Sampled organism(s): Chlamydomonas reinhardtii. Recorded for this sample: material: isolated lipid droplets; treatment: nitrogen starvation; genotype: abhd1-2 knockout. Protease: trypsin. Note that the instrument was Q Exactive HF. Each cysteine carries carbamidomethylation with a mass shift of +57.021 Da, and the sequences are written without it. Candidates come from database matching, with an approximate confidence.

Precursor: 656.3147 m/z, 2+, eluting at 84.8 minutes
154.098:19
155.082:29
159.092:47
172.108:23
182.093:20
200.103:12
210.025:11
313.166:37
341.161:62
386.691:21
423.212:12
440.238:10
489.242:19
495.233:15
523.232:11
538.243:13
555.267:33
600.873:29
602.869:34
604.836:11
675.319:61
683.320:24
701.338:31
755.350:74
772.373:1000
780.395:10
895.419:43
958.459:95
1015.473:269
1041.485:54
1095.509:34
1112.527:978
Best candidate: QAPGWPWRDQA - 0.99
Modifications: none
Elemental formula: C60H82N18O16
Calculated mass: 1310.6156 Da
Precursor error: -0.6 ppm
Bond coverage: 6 of 10
From protein: DUF1365-domain-containing protein (CHLRE_06g269300v5, A0A2K3DN87)
Order not shown by the fragments: Q1-A2, R8-A11
Matched peaks:
154.098:19 (n/a)
155.082:29 (int(PG))
159.092:47 (imm(W))
172.108:23 (a2+)
182.093:20 (b2-H2O+)
200.103:12 (b2+)
210.025:11 (n/a)
313.166:37 (n/a)
341.161:62 (int(PGW))
386.691:21 (y6++)
423.212:12 (n/a)
440.238:10 (int(PWR))
489.242:19 (y4+)
495.233:15 (n/a)
523.232:11 (b5-NH3+)
538.243:13 (n/a)
555.267:33 (int(PWRD))
600.873:29 (n/a)
602.869:34 (n/a)
604.836:11 (n/a)
675.319:61 (y5+)
683.320:24 (n/a)
701.338:31 (n/a)
755.350:74 (y6-NH3+)
772.373:1000 (y6+)
780.395:10 (int(PGWPWR))
895.419:43 (n/a)
958.459:95 (y7+)
1015.473:269 (y8+)
1041.485:54 (n/a)
1095.509:34 (y9-NH3+)
1112.527:978 (y9+)